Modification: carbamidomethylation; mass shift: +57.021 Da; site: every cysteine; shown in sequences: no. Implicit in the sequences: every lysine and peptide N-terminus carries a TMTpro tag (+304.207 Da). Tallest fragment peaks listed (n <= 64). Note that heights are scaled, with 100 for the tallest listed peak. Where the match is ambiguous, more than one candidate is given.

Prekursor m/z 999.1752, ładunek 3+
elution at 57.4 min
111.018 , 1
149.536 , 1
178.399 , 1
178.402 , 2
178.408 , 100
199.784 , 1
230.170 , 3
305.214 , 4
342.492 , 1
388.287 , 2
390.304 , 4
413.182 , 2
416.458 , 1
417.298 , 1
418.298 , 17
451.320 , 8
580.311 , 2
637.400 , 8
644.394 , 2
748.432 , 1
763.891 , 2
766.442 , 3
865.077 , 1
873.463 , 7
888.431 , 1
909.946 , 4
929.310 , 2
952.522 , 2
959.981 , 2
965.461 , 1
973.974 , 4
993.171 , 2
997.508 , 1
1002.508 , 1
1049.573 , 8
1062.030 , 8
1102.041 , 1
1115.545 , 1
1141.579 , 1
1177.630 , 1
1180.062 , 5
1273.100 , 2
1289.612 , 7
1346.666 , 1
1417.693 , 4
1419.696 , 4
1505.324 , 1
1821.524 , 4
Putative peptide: LPENDERPAAEYEQPWEWK
Confidence: very strong
Theoretical neutral mass: 2994.5009 Da | Precursor error: +1.0 ppm | Backbone bonds with an ion: 11 of 18 | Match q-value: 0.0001 | Protein: SH2 domain-containing adapter protein E (SHE, Q5VZ18) | Location: 314-332 | Measured neutral mass: 2994.504 Da | Order not shown by the fragments: P2-E3, N4-D5, R7-E11, Y12-E13
Fragment ions: {"418.298": "b1", "1049.573": "y5", "1062.030": "y14++", "637.400": "y2", "451.320": "y1", "873.463": "b5", "1289.612": "y18++", "1180.062": "b17++", "973.974": "b14++", "305.214": "tag ion", "909.946": "b13++", "390.304": "a1", "766.442": "y3", "952.522": "y4", "413.182": "int(PWE)", "993.171": "prec-H2O+++", "763.891": "b11++", "1273.100": "b18++", "644.394": "b3", "580.311": "y6-H2O++", "748.432": "y3-H2O", "997.508": "y13++", "1115.545": "b16++", "965.461": "b14-NH3++", "1177.630": "y6", "1141.579": "b7-NH3", "1002.508": "b6"}

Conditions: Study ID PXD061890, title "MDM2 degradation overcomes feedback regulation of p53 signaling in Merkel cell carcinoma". Sample from Homo sapiens. Proteins were proteolysed with trypsin. Spectra from Orbitrap Fusion Lumos, fragmentation method HCD.